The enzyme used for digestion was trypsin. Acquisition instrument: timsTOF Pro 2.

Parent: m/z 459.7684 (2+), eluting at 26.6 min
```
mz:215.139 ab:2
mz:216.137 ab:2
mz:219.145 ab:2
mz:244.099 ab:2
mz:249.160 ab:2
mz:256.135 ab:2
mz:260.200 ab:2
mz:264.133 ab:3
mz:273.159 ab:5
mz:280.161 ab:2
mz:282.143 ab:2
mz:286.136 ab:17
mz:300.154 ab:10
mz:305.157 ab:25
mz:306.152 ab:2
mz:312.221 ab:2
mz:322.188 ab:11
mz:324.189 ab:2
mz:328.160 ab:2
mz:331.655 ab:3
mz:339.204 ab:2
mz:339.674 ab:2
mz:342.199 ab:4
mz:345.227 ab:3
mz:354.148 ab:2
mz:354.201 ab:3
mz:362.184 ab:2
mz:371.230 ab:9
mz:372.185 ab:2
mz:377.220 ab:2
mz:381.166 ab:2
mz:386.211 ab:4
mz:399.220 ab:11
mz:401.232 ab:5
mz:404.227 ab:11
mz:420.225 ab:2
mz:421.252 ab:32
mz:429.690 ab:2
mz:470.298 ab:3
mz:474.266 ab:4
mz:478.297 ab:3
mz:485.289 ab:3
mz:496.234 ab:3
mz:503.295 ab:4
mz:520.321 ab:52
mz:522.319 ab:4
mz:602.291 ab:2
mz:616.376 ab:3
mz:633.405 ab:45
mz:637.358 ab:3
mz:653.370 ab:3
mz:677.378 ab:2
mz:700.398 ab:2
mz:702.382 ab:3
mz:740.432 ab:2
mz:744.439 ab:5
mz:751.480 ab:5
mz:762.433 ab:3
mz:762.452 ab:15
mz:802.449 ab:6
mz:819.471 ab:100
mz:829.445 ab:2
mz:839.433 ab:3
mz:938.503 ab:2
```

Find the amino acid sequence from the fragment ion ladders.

Precursor m/z = 459.7684, charge = 2+, neutral mass = 917.522 Da.

y ions: C-terminus first, starting mass water plus a proton (19.018):
y2 322.188: +303.170 = a gap consistent with F + R
y3 421.252: +99.064 = V
y4 520.321: +99.069 = V
y5 633.405: +113.084 = L/I
y6 762.452: +129.047 = E
y7 819.471: +57.019 = G
Step from the final y ion to the whole peptide (MH+): 99.06 = V

b series read N-terminus first; origin at a proton (1.007):
b? 286.136: +285.129 = a gap consistent with E + R, or V + W
b? 399.220: +113.084 = L/I
b? 744.439: +345.219 = an open gap
Interval from the last b ion to the full peptide (MH+ less H2O): 156.08 = R

Given the precursor mass, the b ion at 744.439 and the y ion at 322.188 break bonds that are 147.09 apart: F

This spectrum was matched to VGEIVVFR, which has a computed mass of 917.533 Da. These steps cannot tell L from I.

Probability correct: 99%
Assignments:
y7	819.47
y4	520.32
y5	633.41
y3	421.25
y2-NH3	305.16
b3	286.14
y6	762.45
b4	399.22
y3-NH3	404.23
y2	322.19
internal GEI	300.15
a4	371.23
y7-NH3	802.45
b7	744.44
y7-H2O++	401.23
y4-NH3	503.30
internal EIV	342.20
y5-NH3	616.38
internal EIV-H2O	324.19
internal GEI-H2O	282.14